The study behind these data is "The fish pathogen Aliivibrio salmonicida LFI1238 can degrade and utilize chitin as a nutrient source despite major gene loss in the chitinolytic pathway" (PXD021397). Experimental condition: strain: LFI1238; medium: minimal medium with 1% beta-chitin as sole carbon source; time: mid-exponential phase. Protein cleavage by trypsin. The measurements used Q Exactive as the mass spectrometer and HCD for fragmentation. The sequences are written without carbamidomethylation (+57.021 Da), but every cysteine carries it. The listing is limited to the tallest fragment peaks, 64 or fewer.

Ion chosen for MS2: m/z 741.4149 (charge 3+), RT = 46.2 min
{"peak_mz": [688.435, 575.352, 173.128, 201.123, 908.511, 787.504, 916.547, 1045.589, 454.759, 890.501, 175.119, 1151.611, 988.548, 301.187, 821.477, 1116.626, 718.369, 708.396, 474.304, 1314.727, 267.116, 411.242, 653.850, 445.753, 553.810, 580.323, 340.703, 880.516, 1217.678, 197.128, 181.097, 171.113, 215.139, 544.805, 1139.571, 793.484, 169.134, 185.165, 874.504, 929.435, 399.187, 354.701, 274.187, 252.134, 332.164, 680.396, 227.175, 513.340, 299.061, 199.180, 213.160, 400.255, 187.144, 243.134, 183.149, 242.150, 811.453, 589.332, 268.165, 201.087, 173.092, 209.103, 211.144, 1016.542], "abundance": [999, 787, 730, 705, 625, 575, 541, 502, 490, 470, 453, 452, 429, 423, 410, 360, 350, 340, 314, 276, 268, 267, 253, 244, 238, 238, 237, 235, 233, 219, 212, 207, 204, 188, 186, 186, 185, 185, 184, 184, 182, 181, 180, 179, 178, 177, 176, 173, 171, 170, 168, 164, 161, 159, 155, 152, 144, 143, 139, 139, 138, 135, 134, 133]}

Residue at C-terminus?
Arginine (R)

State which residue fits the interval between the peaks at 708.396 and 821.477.
Difference 113.081, in line with leucine or isoleucine (L/I) (residue mass 113.084).

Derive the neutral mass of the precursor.
(m/z − 1.00728) × 3 = 2221.223 Da.

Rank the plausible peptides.
HARPFVLSPTAEEVITSLVR (prob. 99%)

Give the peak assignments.
175.119 → y1
274.187 → y2
474.304 → y4
575.352 → y5
688.435 → y6
787.504 → y7
916.547 → y8
1045.589 → y9
1116.626 → y10
1217.678 → y11
1314.727 → y12
209.103 → b2
708.396 → b6
354.701 → b6++
821.477 → b7
411.242 → b7++
908.511 → b8
454.759 → b8++
553.810 → b10++
589.332 → b11++
653.850 → b12++
718.369 → b13++
890.501 → b8-H2O
445.753 → b8-H2O++
544.805 → b10-H2O++
580.323 → b11-H2O++
680.396 → a6
793.484 → a7
880.516 → a8
173.092 → int(TA)
173.128 → int(LS-CO)
185.165 → int(VL-CO)
187.144 → int(IT-CO)
197.128 → int(IT-H2O)
201.087 → int(AE)
201.123 → int(LS)
213.160 → int(VL)
215.139 → int(IT)
399.187 → int(PTAE)